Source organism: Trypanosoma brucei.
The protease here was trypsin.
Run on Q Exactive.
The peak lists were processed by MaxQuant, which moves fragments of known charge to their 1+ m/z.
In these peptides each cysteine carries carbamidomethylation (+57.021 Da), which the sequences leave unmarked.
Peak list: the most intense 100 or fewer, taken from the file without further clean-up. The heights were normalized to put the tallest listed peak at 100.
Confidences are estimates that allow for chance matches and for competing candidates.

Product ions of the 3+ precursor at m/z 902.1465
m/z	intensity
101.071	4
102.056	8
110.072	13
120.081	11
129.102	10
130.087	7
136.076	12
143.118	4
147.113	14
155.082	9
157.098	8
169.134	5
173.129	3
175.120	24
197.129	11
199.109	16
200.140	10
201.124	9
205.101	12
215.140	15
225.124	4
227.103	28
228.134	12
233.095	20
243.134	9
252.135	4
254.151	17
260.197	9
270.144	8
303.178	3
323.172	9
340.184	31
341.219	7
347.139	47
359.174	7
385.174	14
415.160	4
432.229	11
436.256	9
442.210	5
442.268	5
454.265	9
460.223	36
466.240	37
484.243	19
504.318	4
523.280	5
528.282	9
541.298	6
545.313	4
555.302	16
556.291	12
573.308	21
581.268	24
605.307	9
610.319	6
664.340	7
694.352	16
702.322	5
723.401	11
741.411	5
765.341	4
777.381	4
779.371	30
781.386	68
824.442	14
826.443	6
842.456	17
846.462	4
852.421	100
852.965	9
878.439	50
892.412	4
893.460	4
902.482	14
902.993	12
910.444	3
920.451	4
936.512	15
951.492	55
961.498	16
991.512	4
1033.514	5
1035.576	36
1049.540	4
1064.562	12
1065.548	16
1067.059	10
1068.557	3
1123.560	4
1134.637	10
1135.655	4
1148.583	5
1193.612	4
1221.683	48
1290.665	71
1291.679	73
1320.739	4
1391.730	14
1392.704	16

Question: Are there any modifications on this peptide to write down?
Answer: No.

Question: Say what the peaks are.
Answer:
101.071 imm(Q)
102.056 imm(E)
129.102 GV-CO internal
136.076 imm(Y)
155.082 PG internal
157.098 GV internal
173.129 SI-CO internal
175.120 y1
197.129 IT-H2O internal
199.109 TP internal
200.140 NL-CO internal
201.124 SI internal
205.101 a2
215.140 IT internal
225.124 EL-H2O internal
227.103 PE internal
228.134 NL internal
233.095 b2
243.134 EL internal
254.151 PGV internal
303.178 y2
340.184 PEL internal
341.219 NLL internal
347.139 b3
359.174 MNL internal
432.229 a4
442.210 b4-H2O
454.265 PGVSI internal
460.223 b4
466.240 y3
541.298 PGVSIS internal
545.313 a5
555.302 b5-H2O
573.308 b5
581.268 y4
694.352 y5
781.386 y6
826.443 b8
852.421 y7
951.492 y8
1064.562 y9
1193.612 y10
1290.665 y11
1291.679 y11 isotope
1391.730 y12

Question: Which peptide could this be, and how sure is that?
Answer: TMNLLPGVSISSITPELVASLDYQR
Confidence in the match: 0.99

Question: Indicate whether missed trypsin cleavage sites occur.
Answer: None.